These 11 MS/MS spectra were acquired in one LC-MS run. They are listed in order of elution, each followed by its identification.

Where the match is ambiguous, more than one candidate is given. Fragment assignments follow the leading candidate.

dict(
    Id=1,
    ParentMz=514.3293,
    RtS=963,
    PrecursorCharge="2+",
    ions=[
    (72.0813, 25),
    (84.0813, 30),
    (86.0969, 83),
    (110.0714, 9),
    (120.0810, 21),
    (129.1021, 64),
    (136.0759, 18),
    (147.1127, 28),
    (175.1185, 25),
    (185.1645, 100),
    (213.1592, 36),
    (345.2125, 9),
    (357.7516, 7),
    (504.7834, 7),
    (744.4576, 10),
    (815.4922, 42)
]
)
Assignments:
147.11: y1
345.21: y3
744.46: y7
815.49: y8
213.16: b2
129.10: y1-H2O
185.16: a2
72.08: imm. V
84.08: imm. K-NH3
86.10: imm. L/I
Match: IVATAVKPTK (90%)
Calculated mass: 1026.6437 Da
Explained intensity: 83%
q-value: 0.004

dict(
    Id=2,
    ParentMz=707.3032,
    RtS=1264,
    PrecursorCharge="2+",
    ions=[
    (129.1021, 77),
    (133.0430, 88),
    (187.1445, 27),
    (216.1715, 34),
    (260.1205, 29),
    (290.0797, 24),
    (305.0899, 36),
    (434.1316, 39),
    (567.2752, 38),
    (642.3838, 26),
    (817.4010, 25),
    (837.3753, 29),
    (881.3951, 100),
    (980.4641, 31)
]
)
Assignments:
567.28: y5
881.40: y8
980.46: y9
305.09: b3
434.13: b4
129.10: y1-H2O
817.40: y8-CH4SO
290.08: C(cam)E internal
133.04: imm. C(cam)
Match: SGC(cam)EVENASSM(ox)VK (90%)
Calculated mass: 1412.5912 Da
Explained intensity: 76%
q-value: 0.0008

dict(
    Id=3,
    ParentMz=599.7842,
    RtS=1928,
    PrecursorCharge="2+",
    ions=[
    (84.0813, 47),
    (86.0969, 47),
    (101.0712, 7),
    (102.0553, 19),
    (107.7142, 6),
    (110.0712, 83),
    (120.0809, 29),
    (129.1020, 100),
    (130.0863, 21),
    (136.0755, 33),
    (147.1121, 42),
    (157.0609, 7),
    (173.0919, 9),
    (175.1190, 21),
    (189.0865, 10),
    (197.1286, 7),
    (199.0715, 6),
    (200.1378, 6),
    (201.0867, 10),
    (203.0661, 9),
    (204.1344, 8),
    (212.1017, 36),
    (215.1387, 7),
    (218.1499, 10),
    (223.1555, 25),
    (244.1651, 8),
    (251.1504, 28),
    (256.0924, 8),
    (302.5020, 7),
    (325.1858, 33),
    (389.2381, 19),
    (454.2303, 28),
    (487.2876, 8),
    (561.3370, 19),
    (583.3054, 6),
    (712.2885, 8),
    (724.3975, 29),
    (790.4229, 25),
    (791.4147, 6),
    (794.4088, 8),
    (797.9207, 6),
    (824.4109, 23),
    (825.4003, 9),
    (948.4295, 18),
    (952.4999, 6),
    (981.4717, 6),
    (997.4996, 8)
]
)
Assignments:
147.11: y1
218.15: y2
487.29: y5
948.43: y8
251.15: b2
712.29: b5
129.10: y1-H2O
130.09: y1-NH3
200.14: y2-H2O
223.16: a2
84.08: imm. K-NH3
86.10: imm. L/I
110.07: imm. H
Match: HLC(cam)DWPTAAK (90%)
Calculated mass: 1197.5601 Da
Explained intensity: 48%
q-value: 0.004

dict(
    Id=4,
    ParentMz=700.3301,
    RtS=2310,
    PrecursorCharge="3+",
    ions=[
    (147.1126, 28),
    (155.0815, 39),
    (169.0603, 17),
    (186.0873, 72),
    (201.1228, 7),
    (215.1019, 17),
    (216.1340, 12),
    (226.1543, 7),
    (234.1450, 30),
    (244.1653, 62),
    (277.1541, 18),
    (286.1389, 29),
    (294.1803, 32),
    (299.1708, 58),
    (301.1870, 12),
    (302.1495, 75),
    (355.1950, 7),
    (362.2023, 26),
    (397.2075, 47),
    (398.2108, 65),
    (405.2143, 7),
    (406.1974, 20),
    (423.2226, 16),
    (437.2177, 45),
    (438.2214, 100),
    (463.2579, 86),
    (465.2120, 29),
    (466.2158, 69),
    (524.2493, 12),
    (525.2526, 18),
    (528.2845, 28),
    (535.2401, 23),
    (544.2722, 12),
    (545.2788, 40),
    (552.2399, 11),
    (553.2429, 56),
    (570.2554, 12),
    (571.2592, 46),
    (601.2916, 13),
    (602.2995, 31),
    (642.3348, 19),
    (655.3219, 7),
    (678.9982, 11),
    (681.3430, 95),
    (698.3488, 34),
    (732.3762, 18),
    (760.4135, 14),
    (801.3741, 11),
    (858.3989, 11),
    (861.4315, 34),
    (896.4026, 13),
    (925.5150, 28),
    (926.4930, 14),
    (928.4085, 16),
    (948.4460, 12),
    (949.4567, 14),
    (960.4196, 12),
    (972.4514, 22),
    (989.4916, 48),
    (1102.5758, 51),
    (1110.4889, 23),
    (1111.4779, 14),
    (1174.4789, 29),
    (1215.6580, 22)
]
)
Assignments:
147.11: y1
244.17: y2
925.52: y8
463.26: y8^2+
215.10: b2
286.14: b3
1174.48: b10
928.41: b16^2+
226.15: y2-H2O
355.20: y3-H2O
1110.49: b10-CH4SO
679.00: precursor-CH4SO^3+
Match: VDAVNHM(ox)FEDPALRDEPK (90%)
Calculated mass: 2097.9790 Da
Explained intensity: 18%
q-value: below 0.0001

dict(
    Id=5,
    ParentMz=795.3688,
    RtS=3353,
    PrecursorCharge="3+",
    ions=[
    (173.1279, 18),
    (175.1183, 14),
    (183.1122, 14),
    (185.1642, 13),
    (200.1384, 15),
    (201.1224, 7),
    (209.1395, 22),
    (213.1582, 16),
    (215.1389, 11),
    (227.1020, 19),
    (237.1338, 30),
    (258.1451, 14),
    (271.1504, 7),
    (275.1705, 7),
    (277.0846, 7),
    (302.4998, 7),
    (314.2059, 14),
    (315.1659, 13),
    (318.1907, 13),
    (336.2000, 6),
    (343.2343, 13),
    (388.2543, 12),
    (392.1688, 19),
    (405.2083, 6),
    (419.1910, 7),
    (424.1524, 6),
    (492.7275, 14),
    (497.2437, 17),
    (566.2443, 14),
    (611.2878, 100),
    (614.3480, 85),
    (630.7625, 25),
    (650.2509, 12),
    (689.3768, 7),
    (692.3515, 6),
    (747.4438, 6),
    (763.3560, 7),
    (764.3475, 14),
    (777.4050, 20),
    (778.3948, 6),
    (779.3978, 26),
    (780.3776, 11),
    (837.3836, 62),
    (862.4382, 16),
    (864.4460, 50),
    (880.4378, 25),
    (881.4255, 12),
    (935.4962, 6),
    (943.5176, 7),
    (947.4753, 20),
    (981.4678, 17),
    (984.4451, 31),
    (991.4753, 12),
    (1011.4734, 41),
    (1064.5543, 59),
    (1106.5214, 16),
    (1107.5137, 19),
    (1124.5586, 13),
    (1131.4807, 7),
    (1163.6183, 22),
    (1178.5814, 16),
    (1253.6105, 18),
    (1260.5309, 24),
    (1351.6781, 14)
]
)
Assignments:
275.17: y2
388.25: y3
614.35: y5
777.41: y6
864.45: y7
1011.47: y8
1124.56: y9
1253.61: y10
271.15: b2
497.24: b4
611.29: b5
837.38: b7
419.19: b7^2+
984.45: b8
492.73: b8^2+
1131.48: b9
566.24: b9^2+
1260.53: b10
630.76: b10^2+
258.15: y2-NH3
947.48: y8-CH4SO
1107.51: y9-NH3
227.10: PE internal
277.08: M(ox)E internal
424.15: EFM(ox) internal
Match: RNPENPEFM(ox)ELM(ox)SYPEIQK (99%)
Calculated mass: 2383.0824 Da
Explained intensity: 53%
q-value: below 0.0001

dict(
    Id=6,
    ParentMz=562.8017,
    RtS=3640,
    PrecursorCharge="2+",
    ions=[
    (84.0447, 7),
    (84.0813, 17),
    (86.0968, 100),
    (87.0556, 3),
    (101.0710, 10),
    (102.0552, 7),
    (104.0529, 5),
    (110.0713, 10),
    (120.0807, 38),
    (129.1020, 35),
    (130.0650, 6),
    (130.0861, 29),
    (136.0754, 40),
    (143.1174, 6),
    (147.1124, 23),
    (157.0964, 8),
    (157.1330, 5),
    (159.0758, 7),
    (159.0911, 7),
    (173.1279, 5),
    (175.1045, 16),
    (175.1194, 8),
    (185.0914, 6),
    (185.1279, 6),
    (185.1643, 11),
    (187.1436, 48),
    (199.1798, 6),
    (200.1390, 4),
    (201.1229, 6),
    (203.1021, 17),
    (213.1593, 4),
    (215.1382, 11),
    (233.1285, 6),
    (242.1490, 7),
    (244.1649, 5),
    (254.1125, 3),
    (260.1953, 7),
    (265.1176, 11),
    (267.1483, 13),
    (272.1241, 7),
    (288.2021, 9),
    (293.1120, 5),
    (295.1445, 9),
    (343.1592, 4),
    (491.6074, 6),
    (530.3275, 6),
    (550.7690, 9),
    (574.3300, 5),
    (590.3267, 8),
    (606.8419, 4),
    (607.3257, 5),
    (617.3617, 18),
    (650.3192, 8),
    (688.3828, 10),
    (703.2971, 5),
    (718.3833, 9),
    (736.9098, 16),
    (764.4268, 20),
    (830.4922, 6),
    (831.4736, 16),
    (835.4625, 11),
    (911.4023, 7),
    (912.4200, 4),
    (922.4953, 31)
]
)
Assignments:
175.12: y1
288.20: y2
530.33: y4
617.36: y5
764.43: y6
835.46: y7
922.50: y8
203.10: b2
185.09: b2-H2O
272.12: b3-H2O
343.16: b4-H2O
175.10: a2
84.04: imm. E-H2O
86.10: imm. L/I
102.06: imm. E
120.08: imm. F
Match: TTSAFSLELR (99%)
Calculated mass: 1123.5873 Da
Explained intensity: 38%
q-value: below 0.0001

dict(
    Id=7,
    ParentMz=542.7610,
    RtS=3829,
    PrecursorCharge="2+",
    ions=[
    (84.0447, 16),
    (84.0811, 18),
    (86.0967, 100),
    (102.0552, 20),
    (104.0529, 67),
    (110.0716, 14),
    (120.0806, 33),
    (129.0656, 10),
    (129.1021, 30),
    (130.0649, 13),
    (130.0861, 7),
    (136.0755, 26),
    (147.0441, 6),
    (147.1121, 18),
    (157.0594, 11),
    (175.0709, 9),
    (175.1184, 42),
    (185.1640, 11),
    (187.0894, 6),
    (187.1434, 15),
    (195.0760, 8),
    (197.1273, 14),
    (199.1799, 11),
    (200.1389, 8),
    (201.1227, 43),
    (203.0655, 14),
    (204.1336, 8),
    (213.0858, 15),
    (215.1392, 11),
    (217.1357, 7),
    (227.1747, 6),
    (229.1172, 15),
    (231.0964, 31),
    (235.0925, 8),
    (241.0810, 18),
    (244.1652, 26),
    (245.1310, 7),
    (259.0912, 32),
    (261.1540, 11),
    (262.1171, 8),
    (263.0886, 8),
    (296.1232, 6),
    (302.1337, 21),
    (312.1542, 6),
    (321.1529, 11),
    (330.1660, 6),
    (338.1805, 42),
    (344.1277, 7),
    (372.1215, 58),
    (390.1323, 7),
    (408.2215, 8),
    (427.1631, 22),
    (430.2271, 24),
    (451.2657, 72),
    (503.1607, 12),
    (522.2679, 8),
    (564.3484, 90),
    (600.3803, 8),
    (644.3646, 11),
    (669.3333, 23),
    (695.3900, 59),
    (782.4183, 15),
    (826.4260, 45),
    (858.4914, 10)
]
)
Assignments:
175.12: y1
338.18: y2
451.27: y3
564.35: y4
695.39: y5
826.43: y6
259.09: b2
390.13: b3
321.15: y2-NH3
241.08: b2-H2O
372.12: b3-H2O
503.16: b4-H2O
102.06: a1
231.10: a2
199.18: LL-CO internal
217.14: ML-CO internal
227.17: LL internal
235.09: MM-CO internal
245.13: ML internal
263.09: MM internal
84.04: imm. E-H2O
86.10: imm. L/I
104.05: imm. M
136.08: imm. Y
Match: EEMMLLYR (99%)
Calculated mass: 1083.5093 Da
Explained intensity: 59%
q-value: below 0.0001

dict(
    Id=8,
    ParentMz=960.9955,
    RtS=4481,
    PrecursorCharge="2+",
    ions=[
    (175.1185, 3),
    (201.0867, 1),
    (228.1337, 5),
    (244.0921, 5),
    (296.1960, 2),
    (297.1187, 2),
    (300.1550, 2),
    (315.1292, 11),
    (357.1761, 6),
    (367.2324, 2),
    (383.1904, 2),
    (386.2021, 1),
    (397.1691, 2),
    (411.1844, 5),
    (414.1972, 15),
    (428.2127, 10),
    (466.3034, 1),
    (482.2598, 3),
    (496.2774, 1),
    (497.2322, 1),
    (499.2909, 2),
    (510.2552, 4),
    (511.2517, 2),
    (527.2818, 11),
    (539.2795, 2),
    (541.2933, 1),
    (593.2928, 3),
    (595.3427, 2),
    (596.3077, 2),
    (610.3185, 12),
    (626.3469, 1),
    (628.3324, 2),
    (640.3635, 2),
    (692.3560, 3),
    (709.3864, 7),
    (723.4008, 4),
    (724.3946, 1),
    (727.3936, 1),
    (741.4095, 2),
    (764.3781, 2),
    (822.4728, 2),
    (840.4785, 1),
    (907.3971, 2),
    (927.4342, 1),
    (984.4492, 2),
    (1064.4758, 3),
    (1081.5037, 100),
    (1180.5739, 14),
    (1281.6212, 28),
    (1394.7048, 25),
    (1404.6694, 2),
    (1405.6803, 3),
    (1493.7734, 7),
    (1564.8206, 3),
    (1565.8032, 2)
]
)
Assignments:
175.12: y1
927.43: y7
984.45: y8
1081.50: y9
1180.57: y10
1281.62: y11
1394.70: y12
1493.77: y13
1564.82: y14
228.13: b2
357.18: b3
428.21: b4
527.28: b5
640.36: b6
741.41: b7
840.48: b8
1064.48: y9-NH3
411.18: b4-NH3
510.26: b5-NH3
723.40: b7-H2O
822.47: b8-H2O
201.09: EA internal
244.09: NE internal
297.12: NEA-H2O internal
300.16: EAV internal
315.13: NEA internal
414.20: NEAV internal
Match: INEAVITVPGYFNQAER (99%)
Calculated mass: 1919.9741 Da
Explained intensity: 80%
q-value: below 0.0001

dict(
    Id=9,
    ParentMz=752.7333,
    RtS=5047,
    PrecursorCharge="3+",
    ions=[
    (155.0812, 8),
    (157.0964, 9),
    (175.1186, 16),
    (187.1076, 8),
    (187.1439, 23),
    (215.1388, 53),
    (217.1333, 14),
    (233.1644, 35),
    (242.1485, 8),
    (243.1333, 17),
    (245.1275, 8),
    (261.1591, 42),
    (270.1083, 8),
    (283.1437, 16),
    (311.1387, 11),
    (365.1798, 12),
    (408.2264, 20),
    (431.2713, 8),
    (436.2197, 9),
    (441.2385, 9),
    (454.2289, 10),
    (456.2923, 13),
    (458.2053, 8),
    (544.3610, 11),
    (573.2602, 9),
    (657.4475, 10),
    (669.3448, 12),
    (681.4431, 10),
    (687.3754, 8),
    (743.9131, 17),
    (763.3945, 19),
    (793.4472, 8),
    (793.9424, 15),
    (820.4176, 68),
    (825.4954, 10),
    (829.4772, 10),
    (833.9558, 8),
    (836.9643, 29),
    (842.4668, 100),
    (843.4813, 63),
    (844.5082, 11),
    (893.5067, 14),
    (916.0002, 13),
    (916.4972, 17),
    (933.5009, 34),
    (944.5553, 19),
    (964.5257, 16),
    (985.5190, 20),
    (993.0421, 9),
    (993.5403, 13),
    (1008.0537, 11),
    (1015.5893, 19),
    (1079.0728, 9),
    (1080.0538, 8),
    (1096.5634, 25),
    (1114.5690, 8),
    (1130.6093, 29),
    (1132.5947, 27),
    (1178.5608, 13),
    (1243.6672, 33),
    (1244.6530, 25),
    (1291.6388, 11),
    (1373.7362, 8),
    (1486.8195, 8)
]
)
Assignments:
175.12: y1
431.27: y3
544.36: y4
657.45: y5
944.56: y8
1015.59: y9
1130.61: y10
793.94: y14^2+
842.47: y15^2+
916.00: y16^2+
964.53: y17^2+
993.04: y18^2+
1079.07: y20^2+
157.10: b2
573.26: b6
825.50: y7-H2O
833.96: y15-NH3^2+
311.14: b4-H2O
270.11: DGP internal
669.34: PTELLD internal
916.50: y16^2+ isotope
993.54: y18^2+ isotope
Match: VGDGPFPTELLDATGEILQKR (99%)
Calculated mass: 2255.1798 Da
Explained intensity: 31%
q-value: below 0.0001
Looks chimeric with: LFFYLGPYQEVK/2 at m/z 752.40, with b2 261.16, b3 408.23, y6 763.39, y7 820.42, y8 933.50, y9 1096.56

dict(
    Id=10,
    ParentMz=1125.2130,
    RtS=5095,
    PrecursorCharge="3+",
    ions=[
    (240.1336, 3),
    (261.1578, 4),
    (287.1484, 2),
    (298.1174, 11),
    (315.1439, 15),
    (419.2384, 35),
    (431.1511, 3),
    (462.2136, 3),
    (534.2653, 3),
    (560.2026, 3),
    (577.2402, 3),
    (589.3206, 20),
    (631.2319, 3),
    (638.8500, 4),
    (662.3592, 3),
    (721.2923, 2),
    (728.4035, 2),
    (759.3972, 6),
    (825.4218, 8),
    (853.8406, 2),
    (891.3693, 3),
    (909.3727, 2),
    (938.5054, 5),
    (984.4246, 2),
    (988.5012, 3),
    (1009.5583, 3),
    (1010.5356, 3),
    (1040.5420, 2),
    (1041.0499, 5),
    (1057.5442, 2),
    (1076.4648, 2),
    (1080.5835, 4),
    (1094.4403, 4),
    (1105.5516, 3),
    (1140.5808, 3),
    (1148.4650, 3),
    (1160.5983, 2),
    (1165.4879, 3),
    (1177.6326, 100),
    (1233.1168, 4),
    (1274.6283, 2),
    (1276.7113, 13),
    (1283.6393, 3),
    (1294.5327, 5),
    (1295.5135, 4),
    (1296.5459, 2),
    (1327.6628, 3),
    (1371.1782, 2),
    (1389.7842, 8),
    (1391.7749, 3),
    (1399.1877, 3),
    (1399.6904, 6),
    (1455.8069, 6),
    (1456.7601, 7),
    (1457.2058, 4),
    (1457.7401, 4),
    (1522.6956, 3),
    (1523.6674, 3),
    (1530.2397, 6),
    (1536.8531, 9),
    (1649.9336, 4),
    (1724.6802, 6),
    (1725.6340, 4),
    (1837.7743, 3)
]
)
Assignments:
419.24: y3
534.27: y4
662.36: y5
825.42: y6
938.51: y7
1080.58: y9
1177.63: y10
589.32: y10^2+
1276.71: y11
638.85: y11^2+
1389.78: y12
1536.85: y13
1649.93: y14
1040.54: y19^2+
1140.58: y21^2+
1233.12: y23^2+
1283.64: y24^2+
1399.19: y27^2+
1530.24: y29^2+
315.14: b2
462.21: b3
577.24: b4
721.29: b6
909.37: b8
1094.44: b10
1165.49: b11
1294.53: b12
1724.68: b17
1837.77: b18
1160.60: y10-NH3
1274.63: y24-H2O^2+
298.12: b2-NH3
891.37: b8-H2O
1148.47: b11-NH3
287.15: a2
240.13: PAA internal
261.16: IF internal
1041.05: y19^2+ isotope
1399.69: y27^2+ isotope
Match: WQFDGSSTGQAEGGNSDIFLVPAAIYKDPFR (99%)
Calculated mass: 3372.6051 Da
Explained intensity: 80%
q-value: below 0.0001

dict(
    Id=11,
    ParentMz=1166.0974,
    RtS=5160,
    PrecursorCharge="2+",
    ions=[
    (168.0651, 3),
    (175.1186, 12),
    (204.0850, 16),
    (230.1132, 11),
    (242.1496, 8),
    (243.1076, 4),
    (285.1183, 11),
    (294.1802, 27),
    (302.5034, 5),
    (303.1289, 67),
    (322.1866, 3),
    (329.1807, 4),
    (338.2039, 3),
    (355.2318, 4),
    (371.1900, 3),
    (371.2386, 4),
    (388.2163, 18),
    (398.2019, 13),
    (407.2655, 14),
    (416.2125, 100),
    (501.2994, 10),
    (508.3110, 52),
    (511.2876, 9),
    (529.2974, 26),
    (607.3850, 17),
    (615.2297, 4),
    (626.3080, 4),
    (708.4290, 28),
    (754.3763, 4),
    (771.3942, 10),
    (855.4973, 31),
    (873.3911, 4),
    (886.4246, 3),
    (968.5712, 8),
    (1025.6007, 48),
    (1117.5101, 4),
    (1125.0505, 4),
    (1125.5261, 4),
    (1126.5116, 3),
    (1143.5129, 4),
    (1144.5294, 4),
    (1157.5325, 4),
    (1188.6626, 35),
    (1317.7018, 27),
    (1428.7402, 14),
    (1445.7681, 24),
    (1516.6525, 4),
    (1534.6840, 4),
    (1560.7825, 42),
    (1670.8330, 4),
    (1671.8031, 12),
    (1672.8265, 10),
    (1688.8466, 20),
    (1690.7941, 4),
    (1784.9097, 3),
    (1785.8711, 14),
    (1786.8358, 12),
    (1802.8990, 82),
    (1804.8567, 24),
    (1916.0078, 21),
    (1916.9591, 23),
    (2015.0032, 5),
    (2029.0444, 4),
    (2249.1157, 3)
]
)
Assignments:
294.18: y2
407.27: y3
508.31: y4
607.39: y5
708.43: y6
855.50: y7
968.57: y8
1025.60: y9
1188.66: y10
1317.70: y11
1445.77: y12
1560.78: y13
1688.85: y14
1802.90: y15
1916.01: y16
2029.04: y17
303.13: b3
416.21: b4
529.30: b5
771.39: b7
886.42: b8
1143.51: b10
1428.74: y12-NH3
1670.83: y14-H2O
1671.80: y14-NH3
1784.91: y15-H2O
1785.87: y15-NH3
285.12: b3-H2O
398.20: b4-H2O
511.29: b5-H2O
626.31: b6-NH3
754.38: b7-NH3
1125.53: b10-H2O
1126.51: b10-NH3
388.22: a4
501.30: a5
242.15: QL internal
243.11: NQ internal
329.18: SQL internal
355.23: QLI internal
Match: SSQLINQDQEYGLFTVTLFK (99%)
Calculated mass: 2330.1794 Da
Explained intensity: 83%
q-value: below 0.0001

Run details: organism=Nasonia vitripennis. Proteins were subjected to digestion with trypsin. Data acquired on Q Exactive HF.